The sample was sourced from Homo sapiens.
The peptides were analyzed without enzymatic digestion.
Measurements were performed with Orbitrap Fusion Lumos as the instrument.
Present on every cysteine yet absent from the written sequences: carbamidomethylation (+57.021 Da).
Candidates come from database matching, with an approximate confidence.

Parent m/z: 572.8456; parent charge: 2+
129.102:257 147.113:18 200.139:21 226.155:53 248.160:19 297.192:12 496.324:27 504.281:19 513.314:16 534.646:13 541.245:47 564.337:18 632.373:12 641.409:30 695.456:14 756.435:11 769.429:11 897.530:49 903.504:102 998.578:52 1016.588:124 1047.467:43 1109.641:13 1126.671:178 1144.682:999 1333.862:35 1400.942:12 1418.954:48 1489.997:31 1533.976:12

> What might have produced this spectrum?
KLFDKHKTK
Estimated confidence: very strong

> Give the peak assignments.
147.113 -> y(1), 248.160 -> y(2), 513.314 -> y(4), 641.409 -> y(5), 756.435 -> y(6), 903.504 -> y(7), 1016.588 -> y(8), 504.281 -> b(4), 632.373 -> b(5), 769.429 -> b(6), 897.530 -> b(7), 998.578 -> b(8), 129.102 -> y(1)-H2O, 564.337 -> precursor-NH3++, 1144.682 -> precursor

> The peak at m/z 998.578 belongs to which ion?
What appears at m/z 998.578 is b(8), namely the first 8 residues (KLFDKHKT), charge 1+.

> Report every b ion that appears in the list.
b4, b5, b6, b7 and b8.

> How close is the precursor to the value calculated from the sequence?
The error is +0.2 ppm, given a calculated m/z of 572.8455.

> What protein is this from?
Diacylglycerol O-acyltransferase 2 (DGAT2, Q96PD7), residues 368 to 376.